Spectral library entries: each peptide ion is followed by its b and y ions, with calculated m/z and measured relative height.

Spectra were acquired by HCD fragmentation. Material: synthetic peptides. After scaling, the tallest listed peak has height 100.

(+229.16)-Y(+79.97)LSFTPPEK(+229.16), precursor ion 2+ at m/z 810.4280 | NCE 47
350.216 / 1% (y4^2)
376.276 / 58% (y1)
473.200 / 100% (b1)
505.318 / 11% (y2)
586.284 / 27% (b2)
602.371 / 68% (y3)
673.316 / 27% (b3)
699.424 / 76% (y4)
800.472 / 6% (y5)
820.384 / 10% (b4)
921.432 / 2% (b5)

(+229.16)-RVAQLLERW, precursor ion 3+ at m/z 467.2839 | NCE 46
193.639 / 49% (b1^2)
205.097 / 16% (y1)
243.174 / 4% (b2^2)
278.692 / 10% (b3^2)
342.721 / 100% (b4^2)
361.198 / 31% (y2)
386.271 / 14% (b1)
399.263 / 27% (b5^2)
455.805 / 14% (b6^2)
490.241 / 28% (y3)
520.327 / 11% (b7^2)
556.377 / 47% (b3)
603.325 / 43% (y4)
684.435 / 48% (b4)
716.409 / 23% (y5)
797.519 / 20% (b5)
915.505 / 10% (y7)
1014.573 / 5% (y8)

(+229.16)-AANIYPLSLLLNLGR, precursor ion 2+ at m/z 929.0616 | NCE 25
175.119 / 12% (y1)
301.207 / 32% (b1)
345.224 / 6% (y3)
372.244 / 34% (b2)
459.267 / 8% (y4)
486.287 / 40% (b3)
599.371 / 68% (b4)
685.436 / 4% (y6)
762.435 / 89% (b5)
798.520 / 5% (y7)
885.552 / 8% (y8)
1059.604 / 8% (b8)
1095.688 / 100% (y10)
1172.688 / 8% (b9)
1258.752 / 67% (y11)
1285.772 / 12% (b10)
1371.836 / 18% (y12)
1398.856 / 13% (b11)
1485.879 / 28% (y13)
1556.916 / 26% (y14)

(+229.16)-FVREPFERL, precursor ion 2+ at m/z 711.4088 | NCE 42
132.102 / 7% (y1)
288.203 / 79% (y2)
377.239 / 96% (b1)
381.229 / 12% (b4^2)
417.246 / 8% (y3)
429.755 / 9% (b5^2)
473.759 / 4% (y7^2)
476.307 / 57% (b2)
503.290 / 12% (b6^2)
523.293 / 7% (y8^2)
564.314 / 4% (y4)
567.811 / 43% (b7^2)
632.408 / 33% (b3)
645.861 / 39% (b8^2)
661.367 / 100% (y5)
761.451 / 25% (b4)
790.409 / 15% (y6)
946.510 / 3% (y7)
1005.572 / 7% (b6)
1134.615 / 55% (b7)

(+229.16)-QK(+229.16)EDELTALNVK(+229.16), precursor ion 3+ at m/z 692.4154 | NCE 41
358.229 / 10% (b1)
376.276 / 54% (y1)
422.768 / 8% (b3^2)
475.344 / 26% (y2)
480.282 / 100% (b4^2)
544.803 / 66% (b5^2)
589.387 / 42% (y3)
601.345 / 35% (b6^2)
651.869 / 37% (b7^2)
687.387 / 33% (b8^2)
702.471 / 21% (y4)
743.930 / 9% (b9^2)
773.508 / 16% (y5)
800.951 / 11% (b10^2)
859.509 / 2% (y11^2)
874.556 / 12% (y6)
959.556 / 21% (b4)
987.640 / 3% (y7)
1088.599 / 7% (b5)
1116.683 / 5% (y8)
1201.683 / 4% (b6)
1302.731 / 3% (b7)
1373.768 / 3% (b8)

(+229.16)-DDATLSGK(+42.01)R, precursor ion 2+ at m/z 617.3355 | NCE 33
175.119 / 79% (y1)
345.197 / 39% (b1)
402.246 / 8% (y3)
460.224 / 100% (b2)
489.278 / 13% (y4)
531.261 / 13% (b3)
602.362 / 10% (y5)
632.309 / 23% (b4)
703.410 / 8% (y6)
745.393 / 20% (b5)
774.447 / 39% (y7)
832.425 / 11% (b6)
889.474 / 19% (y8)
1059.552 / 8% (b8)

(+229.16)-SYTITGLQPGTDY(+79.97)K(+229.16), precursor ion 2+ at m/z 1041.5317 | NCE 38
317.202 / 34% (b1)
376.276 / 39% (y1)
480.266 / 38% (b2)
581.313 / 77% (b3)
619.305 / 60% (y2)
694.397 / 47% (b4)
734.332 / 14% (y3)
795.445 / 32% (b5)
852.466 / 51% (b6)
892.401 / 10% (y5)
965.551 / 45% (b7)
989.454 / 100% (y6)
1093.609 / 48% (b8)
1230.597 / 3% (y8)
1287.618 / 8% (y9)
1388.666 / 9% (y10)
1463.758 / 4% (b12)